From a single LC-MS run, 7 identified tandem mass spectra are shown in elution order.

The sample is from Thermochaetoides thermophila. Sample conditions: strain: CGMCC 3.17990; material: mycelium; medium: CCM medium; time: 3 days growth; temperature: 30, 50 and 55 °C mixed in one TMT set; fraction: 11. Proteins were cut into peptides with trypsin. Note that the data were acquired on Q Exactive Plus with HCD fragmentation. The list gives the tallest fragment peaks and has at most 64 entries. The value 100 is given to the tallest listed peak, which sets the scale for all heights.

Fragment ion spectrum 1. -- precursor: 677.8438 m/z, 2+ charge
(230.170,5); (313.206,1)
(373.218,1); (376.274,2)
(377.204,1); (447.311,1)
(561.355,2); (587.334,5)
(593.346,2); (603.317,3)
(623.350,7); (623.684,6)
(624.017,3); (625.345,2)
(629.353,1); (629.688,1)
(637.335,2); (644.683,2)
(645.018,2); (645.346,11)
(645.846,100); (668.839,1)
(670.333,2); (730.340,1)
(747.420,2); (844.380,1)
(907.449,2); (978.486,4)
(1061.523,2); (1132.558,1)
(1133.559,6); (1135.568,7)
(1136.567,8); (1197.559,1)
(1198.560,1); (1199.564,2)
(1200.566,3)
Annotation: 376.274 -> y1, 447.311 -> y2, 561.355 -> y3, 747.420 -> y5, 907.449 -> y6, 978.486 -> y7, 377.204 -> b1, 730.340 -> b5-CH4SO, 844.380 -> b6-CH4SO, 645.846 -> parent-CH4SO++, 668.839 -> parent-H2O++, 230.170 -> tag ion
Sequence: (+229.16)-M(+15.99)AC(+57.02)GENAK(+229.16)
Estimated confidence: highly likely
Alternative assignments: nothing close
Modifications: a TMT 6/10/11-plex tag on the N-terminus, oxidation on M1, carbamidomethylation on C3 and a TMT 6/10/11-plex tag on K8 | Calculated mass: 1353.6787 Da | Explained intensity: 60%

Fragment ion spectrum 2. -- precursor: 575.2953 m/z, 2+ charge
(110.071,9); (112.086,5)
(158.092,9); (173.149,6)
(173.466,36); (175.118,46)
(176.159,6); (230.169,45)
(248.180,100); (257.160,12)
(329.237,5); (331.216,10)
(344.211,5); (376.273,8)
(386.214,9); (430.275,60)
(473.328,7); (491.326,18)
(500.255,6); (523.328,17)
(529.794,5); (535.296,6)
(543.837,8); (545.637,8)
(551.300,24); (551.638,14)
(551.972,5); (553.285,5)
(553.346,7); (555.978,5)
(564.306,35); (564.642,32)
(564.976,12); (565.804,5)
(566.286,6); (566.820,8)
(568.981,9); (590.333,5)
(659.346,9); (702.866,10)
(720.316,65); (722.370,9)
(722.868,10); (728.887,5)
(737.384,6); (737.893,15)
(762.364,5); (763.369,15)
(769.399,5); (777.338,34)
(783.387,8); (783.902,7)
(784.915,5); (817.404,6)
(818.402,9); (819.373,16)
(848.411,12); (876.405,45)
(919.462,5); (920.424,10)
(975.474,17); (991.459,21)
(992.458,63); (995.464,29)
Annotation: 175.118 -> y1, 430.275 -> y4, 659.346 -> y7, 819.373 -> y8, 331.216 -> b1, 720.316 -> b5, 777.338 -> b6, 876.405 -> b7, 975.474 -> b8, 158.092 -> y1-NH3, 257.160 -> y2-NH3, 848.411 -> a7, 566.286 -> parent-H2O++, 112.086 -> Imm-R-NH3, 230.169 -> tag ion
Sequence: (+229.16)-TC(+57.02)GGDGVVR
Estimated confidence: almost certain
Alternative assignments: nothing close
Modifications: a TMT 6/10/11-plex tag on the N-terminus and carbamidomethylation on C2 | Calculated mass: 1148.5811 Da | Explained intensity: 37%

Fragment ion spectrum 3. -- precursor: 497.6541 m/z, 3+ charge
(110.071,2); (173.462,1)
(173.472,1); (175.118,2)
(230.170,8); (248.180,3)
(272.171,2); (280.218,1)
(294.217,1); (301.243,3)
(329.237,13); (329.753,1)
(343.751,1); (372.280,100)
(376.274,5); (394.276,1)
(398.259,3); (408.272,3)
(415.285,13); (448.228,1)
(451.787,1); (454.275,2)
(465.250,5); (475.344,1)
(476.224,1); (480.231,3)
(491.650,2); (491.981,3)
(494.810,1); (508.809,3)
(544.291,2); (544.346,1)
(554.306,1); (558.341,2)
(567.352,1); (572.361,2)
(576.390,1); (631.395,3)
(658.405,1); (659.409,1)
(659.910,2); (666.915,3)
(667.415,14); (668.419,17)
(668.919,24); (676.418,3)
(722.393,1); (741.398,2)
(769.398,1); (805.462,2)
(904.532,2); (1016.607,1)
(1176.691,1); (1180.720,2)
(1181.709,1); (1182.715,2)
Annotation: 376.274 -> y1, 475.344 -> y2, 676.418 -> y4, 805.462 -> y5, 904.532 -> y6, 294.217 -> b1++, 343.751 -> b2++, 408.272 -> b3++, 451.787 -> b4++, 1016.607 -> b5, 508.809 -> b5++, 558.341 -> b6++, 572.361 -> y3-NH3, 658.405 -> y4-H2O, 491.650 -> parent-H2O+++, 491.981 -> parent-NH3+++, 230.170 -> tag ion
Sequence: (+229.16)-K(+229.16)VESNVK(+229.16)
Estimated confidence: highly likely
Alternative assignments: nothing close
Modifications: a TMT 6/10/11-plex tag on the N-terminus, a TMT 6/10/11-plex tag on K1 and a TMT 6/10/11-plex tag on K7 | Calculated mass: 1489.9437 Da | Explained intensity: 14%

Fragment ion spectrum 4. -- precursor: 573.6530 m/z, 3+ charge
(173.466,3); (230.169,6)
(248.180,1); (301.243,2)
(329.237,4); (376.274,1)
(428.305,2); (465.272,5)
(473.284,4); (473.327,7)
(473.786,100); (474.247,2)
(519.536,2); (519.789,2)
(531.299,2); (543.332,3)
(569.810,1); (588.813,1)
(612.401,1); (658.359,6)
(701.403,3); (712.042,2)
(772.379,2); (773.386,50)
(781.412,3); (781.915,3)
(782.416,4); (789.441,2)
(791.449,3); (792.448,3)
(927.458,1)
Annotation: 376.274 -> y1, 473.327 -> y2, 473.786 -> y6++, 531.299 -> y7++, 588.813 -> y8++, 329.237 -> b1, 428.305 -> b2, 543.332 -> b3, 658.359 -> b4, 773.386 -> b5, 927.458 -> b7, 612.401 -> y3-NH3, 465.272 -> y6-NH3++, 301.243 -> a1, 474.247 -> internal PGYR, 230.169 -> tag ion
Sequence: (+229.16)-VVDDDPGYRPK(+229.16)
Estimated confidence: almost certain
Alternative assignments: nothing close
Modifications: a TMT 6/10/11-plex tag on the N-terminus and a TMT 6/10/11-plex tag on K11 | Calculated mass: 1717.9405 Da | Explained intensity: 83%

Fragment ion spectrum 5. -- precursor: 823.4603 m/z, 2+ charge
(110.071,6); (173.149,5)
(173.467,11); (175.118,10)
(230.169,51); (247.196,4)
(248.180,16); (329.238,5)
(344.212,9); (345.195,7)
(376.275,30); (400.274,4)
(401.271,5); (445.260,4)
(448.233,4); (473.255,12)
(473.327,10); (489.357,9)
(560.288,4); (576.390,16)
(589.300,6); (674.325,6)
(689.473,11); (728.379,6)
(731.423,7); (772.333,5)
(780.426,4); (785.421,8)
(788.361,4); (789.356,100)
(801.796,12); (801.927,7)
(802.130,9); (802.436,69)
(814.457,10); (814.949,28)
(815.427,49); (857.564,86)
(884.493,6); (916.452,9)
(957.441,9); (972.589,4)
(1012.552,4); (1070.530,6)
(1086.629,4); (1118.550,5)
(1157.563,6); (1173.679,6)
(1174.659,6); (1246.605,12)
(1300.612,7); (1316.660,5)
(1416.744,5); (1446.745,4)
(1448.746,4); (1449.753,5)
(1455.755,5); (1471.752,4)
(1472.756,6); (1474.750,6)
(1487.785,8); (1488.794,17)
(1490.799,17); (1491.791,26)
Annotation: 376.275 -> y1, 489.357 -> y2, 576.390 -> y3, 689.473 -> y4, 857.564 -> y6, 972.589 -> y7, 1086.629 -> y8, 344.212 -> b1, 473.255 -> b2, 560.288 -> b3, 674.325 -> b4, 789.356 -> b5, 957.441 -> b7, 1070.530 -> b8, 1157.563 -> b9, 772.333 -> b5-NH3, 445.260 -> a2, 814.457 -> parent-H2O++, 814.949 -> parent-NH3++, 230.169 -> tag ion
Sequence: (+229.16)-NESNDPALSLK(+229.16)
Estimated confidence: almost certain
Alternative assignments: nothing close
Modifications: a TMT 6/10/11-plex tag on the N-terminus and a TMT 6/10/11-plex tag on K11 | Calculated mass: 1644.9088 Da | Explained intensity: 49%

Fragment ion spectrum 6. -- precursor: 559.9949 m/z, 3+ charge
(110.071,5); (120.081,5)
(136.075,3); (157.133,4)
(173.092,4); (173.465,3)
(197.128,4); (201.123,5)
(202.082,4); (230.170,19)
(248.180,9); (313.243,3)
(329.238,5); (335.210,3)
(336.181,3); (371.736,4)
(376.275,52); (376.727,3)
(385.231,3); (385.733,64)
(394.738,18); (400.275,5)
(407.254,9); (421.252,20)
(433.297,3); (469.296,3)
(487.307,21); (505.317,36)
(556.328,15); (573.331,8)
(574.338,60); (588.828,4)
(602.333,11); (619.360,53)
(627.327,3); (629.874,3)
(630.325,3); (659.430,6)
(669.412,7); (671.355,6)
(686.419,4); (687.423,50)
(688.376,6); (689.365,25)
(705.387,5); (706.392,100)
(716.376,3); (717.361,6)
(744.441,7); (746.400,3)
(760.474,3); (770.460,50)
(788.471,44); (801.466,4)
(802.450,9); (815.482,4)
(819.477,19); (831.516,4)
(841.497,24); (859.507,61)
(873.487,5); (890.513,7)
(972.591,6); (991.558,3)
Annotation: 376.275 -> y1, 505.317 -> y2, 619.360 -> y3, 706.392 -> y4, 819.477 -> y5, 890.513 -> y6, 991.558 -> y7, 329.238 -> b1, 400.275 -> b2, 487.307 -> b3, 574.338 -> b4, 687.423 -> b5, 788.471 -> b6, 859.507 -> b7, 972.591 -> b8, 602.333 -> y3-NH3, 688.376 -> y4-H2O, 689.365 -> y4-NH3, 801.466 -> y5-H2O, 802.450 -> y5-NH3, 873.487 -> y6-NH3, 469.296 -> b3-H2O, 556.328 -> b4-H2O, 669.412 -> b5-H2O, 770.460 -> b6-H2O, 841.497 -> b7-H2O, 659.430 -> a5, 760.474 -> a6, 831.516 -> a7, 173.092 -> internal TA, 201.123 -> internal SL, 202.082 -> internal SN, 230.170 -> tag ion
Sequence: (+229.16)-VASSLTALSNEK(+229.16)
Estimated confidence: almost certain
Alternative assignments: nothing close
Modifications: a TMT 6/10/11-plex tag on the N-terminus and a TMT 6/10/11-plex tag on K12 | Calculated mass: 1676.9714 Da | Explained intensity: 76%

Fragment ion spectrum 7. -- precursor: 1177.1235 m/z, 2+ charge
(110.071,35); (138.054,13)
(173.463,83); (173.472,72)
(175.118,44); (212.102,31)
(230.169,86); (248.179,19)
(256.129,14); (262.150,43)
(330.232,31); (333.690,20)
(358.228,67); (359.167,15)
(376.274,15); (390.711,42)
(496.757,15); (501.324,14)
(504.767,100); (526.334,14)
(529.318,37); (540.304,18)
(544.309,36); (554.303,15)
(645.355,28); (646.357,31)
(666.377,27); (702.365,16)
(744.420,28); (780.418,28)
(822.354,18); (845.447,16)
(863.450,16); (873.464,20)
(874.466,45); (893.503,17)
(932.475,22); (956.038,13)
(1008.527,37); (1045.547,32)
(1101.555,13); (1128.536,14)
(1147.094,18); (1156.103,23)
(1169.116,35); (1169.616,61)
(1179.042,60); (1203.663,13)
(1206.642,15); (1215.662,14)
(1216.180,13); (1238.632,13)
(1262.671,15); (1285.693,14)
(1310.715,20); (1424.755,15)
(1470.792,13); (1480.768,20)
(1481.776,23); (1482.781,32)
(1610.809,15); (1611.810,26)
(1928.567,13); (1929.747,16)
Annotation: 175.118 -> y1, 1480.768 -> y13, 358.228 -> b1, 544.309 -> b2, 645.355 -> b3, 744.420 -> b4, 873.464 -> b5, 1101.555 -> b8, 646.357 -> y11-H2O++, 330.232 -> a1, 230.169 -> tag ion, 1481.776 -> y13 M+1, 1482.781 -> y13 M+2
Sequence: (+229.16)-QWTVEGNGPLVLEYVTYR
Estimated confidence: highly likely
Alternative assignments: nothing close
Modifications: a TMT 6/10/11-plex tag on the N-terminus | Calculated mass: 2352.2317 Da | Explained intensity: 26%